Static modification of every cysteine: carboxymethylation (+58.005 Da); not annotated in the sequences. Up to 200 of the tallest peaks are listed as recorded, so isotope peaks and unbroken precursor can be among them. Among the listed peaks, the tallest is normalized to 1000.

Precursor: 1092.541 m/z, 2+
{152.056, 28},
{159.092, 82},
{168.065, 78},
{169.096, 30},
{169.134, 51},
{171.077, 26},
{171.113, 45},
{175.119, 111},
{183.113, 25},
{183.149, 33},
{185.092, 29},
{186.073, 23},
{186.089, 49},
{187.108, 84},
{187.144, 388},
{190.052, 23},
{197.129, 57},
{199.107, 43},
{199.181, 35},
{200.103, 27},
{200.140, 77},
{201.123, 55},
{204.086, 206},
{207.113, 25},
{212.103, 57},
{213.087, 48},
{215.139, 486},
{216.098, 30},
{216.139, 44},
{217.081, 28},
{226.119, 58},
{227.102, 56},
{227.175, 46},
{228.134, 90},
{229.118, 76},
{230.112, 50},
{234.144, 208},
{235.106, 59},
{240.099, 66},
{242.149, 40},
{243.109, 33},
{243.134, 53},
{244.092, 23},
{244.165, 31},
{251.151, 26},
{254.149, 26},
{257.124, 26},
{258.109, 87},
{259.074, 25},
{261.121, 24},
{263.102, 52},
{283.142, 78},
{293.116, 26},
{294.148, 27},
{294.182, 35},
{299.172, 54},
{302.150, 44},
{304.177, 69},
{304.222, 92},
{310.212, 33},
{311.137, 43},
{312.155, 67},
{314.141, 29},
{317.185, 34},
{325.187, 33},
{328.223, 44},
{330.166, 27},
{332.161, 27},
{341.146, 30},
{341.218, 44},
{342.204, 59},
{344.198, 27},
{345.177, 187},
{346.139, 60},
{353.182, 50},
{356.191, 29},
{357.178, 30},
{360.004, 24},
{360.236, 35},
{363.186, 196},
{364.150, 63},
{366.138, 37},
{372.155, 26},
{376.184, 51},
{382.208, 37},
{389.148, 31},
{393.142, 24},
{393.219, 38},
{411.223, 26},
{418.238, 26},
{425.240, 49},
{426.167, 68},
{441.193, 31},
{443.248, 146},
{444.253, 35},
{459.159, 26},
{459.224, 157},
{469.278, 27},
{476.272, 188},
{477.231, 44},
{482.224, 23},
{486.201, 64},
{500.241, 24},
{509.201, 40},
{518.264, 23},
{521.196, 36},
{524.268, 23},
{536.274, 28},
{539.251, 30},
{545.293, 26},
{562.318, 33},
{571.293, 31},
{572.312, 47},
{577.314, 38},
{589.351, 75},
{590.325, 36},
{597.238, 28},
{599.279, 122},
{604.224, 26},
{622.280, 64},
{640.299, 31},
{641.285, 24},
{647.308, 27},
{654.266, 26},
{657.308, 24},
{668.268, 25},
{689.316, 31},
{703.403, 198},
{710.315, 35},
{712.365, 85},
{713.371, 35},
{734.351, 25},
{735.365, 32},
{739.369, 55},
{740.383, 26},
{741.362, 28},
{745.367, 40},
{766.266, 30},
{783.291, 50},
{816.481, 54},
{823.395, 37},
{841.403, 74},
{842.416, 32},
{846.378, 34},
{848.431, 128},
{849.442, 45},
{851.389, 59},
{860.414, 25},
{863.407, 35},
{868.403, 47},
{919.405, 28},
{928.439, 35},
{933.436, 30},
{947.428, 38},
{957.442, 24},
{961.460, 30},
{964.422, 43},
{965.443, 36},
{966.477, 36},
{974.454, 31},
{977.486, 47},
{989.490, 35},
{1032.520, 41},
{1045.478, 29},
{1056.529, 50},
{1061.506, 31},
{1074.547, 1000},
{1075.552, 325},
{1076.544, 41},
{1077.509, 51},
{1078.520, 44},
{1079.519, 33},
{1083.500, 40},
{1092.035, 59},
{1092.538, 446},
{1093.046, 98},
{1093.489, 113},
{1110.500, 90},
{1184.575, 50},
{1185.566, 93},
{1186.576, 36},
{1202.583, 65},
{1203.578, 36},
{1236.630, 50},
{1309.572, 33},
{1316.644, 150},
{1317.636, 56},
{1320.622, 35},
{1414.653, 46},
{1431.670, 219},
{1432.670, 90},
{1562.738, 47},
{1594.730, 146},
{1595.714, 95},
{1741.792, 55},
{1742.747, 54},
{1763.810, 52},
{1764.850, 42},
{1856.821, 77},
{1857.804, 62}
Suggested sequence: TLIDFYDNQPCINLIESK 90%
Monoisotopic mass: 2183.0456 Da
Intensity explained: 53%
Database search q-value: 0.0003
Neutral mass: 2183.067 Da
Matched peaks: 187.144 (a2), 197.129 (b2-H2O), 199.181 (internal-LI-CO), 200.140 (internal-IN-CO), 201.123 (internal-ID-CO), 215.139 (b2), 216.139 (y2-H2O), 217.081 (internal-ES), 226.119 (internal-QP), 227.175 (internal-LI), 228.134 (internal-IN), 229.118 (internal-ID), 234.144 (y2), 235.106 (internal-DF-CO), 243.109 (internal-NQ), 243.134 (internal-IE), 259.074 (internal-PC), 263.102 (internal-DF), 283.142 (internal-FY-CO), 310.212 (b3-H2O), 311.137 (internal-FY), 312.155 (internal-IES-H2O), 328.223 (b3), 330.166 (internal-IES), 341.218 (internal-INL), 345.177 (y3-H2O), 363.186 (y3), 372.155 (internal-PCI), 376.184 (internal-IDF), 389.148 (internal-CIN), 425.240 (b4-H2O), 426.167 (internal-DFY), 443.248 (b4), 444.253 (b4 iso1), 476.272 (y4), 486.201 (internal-PCIN), 521.196 (internal-YDNQ), 539.251 (internal-IDFY), 562.318 (a5), 572.312 (b5-H2O), 589.351 (y5), 590.325 (b5), 599.279 (internal-PCINL), 703.403 (y6), 712.365 (internal-PCINLI), 713.371 (internal-PCINLI iso1), 735.365 (b6-H2O), 816.481 (y7), 868.403 (b7), 964.422 (b8-H2O), 977.486 (y8), 1056.529 (y9-H2O), 1074.547 (y9), 1075.552 (y9 iso1), 1083.500 (precursor-H2O^2), 1110.500 (b9), 1184.575 (y10-H2O), 1185.566 (y10-NH3), 1186.576 (y10-NH3 iso1), 1202.583 (y10), 1203.578 (y10 iso1), 1316.644 (y11), 1414.653 (y12-NH3), 1431.670 (y12), 1432.670 (y12 iso1), 1594.730 (y13), 1595.714 (b13), 1741.792 (y14), 1856.821 (y15)

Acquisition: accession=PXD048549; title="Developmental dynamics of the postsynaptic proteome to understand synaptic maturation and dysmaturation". Species listed for the study: Callithrix jacchus and Mus musculus. The study tracks how the protein composition of the postsynaptic density changes during brain development in mice (2 to 12 weeks) and common marmosets (0 to 24 months) using label-free proteomics of purified postsynaptic density fractions. This dataset holds a single marmoset brain run, so it supports no within-dataset comparison. Recorded for this sample: health: normal; time: adult; extract: postsynaptic density fraction. The peptides come from proteins digested with trypsin. Acquisition: HCD on Q Exactive HF-X.